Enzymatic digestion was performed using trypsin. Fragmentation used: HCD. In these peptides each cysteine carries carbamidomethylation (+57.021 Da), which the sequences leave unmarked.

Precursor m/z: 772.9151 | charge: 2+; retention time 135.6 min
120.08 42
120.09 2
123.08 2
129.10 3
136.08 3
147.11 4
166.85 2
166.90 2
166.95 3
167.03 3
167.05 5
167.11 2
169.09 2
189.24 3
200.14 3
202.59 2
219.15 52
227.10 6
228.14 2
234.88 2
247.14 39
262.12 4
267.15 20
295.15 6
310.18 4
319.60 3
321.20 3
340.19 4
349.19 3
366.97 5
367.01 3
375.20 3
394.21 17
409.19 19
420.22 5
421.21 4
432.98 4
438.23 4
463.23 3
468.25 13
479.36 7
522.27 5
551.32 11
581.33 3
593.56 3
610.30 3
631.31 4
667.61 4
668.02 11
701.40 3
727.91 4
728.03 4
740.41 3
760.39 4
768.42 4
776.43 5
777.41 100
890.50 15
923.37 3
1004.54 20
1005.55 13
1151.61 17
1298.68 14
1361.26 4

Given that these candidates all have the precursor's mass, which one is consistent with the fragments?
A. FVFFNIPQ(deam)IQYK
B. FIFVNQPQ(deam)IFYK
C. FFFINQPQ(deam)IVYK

Answer: A, FVFFNIPQ(deam)IQYK.

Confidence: 99%
Peak identities:
| m/z | ion |
|---|---|
| 147.11 | y1 |
| 310.18 | y2 |
| 438.23 | y3 |
| 551.32 | y4 |
| 777.41 | y6 |
| 890.50 | y7 |
| 1004.54 | y8 |
| 1151.61 | y9 |
| 1298.68 | y10 |
| 247.14 | b2 |
| 394.21 | b3 |
| 768.42 | b6 |
| 129.10 | y1-H2O |
| 420.22 | y3-H2O |
| 421.21 | y3-NH3 |
| 760.39 | y6-NH3 |
| 219.15 | a2 |
| 740.41 | a6 |
| 227.10 | internal PQ(deam) |
| 262.12 | internal FN |
| 267.15 | internal FF-CO |
| 295.15 | internal FF |
| 340.19 | internal IPQ(deam) |
| 375.20 | internal FNI |
| 409.19 | internal FFN |
| 468.25 | internal PQ(deam)IQ |
| 522.27 | internal FFNI |
| 631.31 | internal PQ(deam)IQY |
| 120.08 | immonium F |
| 136.08 | immonium Y |